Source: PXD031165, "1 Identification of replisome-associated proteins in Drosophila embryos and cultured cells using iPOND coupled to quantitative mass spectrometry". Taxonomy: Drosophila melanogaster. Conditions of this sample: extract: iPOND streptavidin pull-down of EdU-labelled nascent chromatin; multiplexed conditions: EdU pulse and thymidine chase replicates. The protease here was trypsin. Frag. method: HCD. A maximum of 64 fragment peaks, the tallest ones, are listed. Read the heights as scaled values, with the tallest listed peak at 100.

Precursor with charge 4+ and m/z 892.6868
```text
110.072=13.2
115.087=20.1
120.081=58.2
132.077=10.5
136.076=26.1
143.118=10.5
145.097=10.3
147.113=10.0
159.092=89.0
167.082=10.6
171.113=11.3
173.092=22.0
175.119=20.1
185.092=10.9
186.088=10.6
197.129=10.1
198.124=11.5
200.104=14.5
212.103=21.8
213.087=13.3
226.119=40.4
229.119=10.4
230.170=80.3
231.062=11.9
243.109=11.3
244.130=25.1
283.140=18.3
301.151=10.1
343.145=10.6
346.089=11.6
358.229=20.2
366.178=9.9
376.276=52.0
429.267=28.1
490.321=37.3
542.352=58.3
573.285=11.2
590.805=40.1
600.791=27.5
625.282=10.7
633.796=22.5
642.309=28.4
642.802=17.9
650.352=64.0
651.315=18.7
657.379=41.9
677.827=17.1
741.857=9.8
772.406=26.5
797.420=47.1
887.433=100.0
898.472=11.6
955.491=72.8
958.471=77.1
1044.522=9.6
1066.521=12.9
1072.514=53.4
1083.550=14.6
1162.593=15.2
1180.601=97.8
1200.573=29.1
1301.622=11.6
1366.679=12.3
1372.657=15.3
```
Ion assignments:
y1 +K[+229.1629]: 376.276
y2 +N: 490.321
y3 +C[+57.0215]: 650.352
y4 +F: 797.420
y5 +T: 898.472
y6 +G: 955.491
y7 +Q: 1083.550
y8 +P: 1180.601
y8(2+): 590.805
y9 +W: 1366.679
b1 +[+229.1629]-Q: 358.229
b2 +A: 429.267
b3 +I: 542.352
b4 +D: 657.379
b5 +D: 772.406
b6 +D: 887.433
b7 +A: 958.471
b8 +N: 1072.514
b9 +Q: 1200.573
b10 +T: 1301.622
b11 +A: 1372.657
y7-NH3: 1066.521
y8-H2O: 1162.593
a8: 1044.522
internal AV-CO: 143.118
internal TA-CO: 145.097
internal AV: 171.113
internal TA: 173.092
internal AN: 186.088
internal PQ-CO: 198.124
internal AQ: 200.104
internal PQ: 226.119
internal ID: 229.119
internal DD: 231.062
internal NQ: 243.109
internal TAA: 244.130
internal PQG: 283.140
internal QTA: 301.151
internal DDD: 346.089
imm. F: 120.081
imm. W: 159.092
intact tag: 230.170
Candidate: [+229.1629]-QAIDDDANQTAQMTAAVLDWPQGTFC[+57.0215]NK[+229.1629]
Assignment confidence: confident, 99%
Elemental formula: C147[13C]8H241N39[15N]2O51S2 | Error: +0.1 ppm | Matched intensity: 80% | Bond coverage: 20 of 27 | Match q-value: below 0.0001 | Precursor neutral mass: 3566.718 Da | Residues whose order the peaks leave open: Q12-D19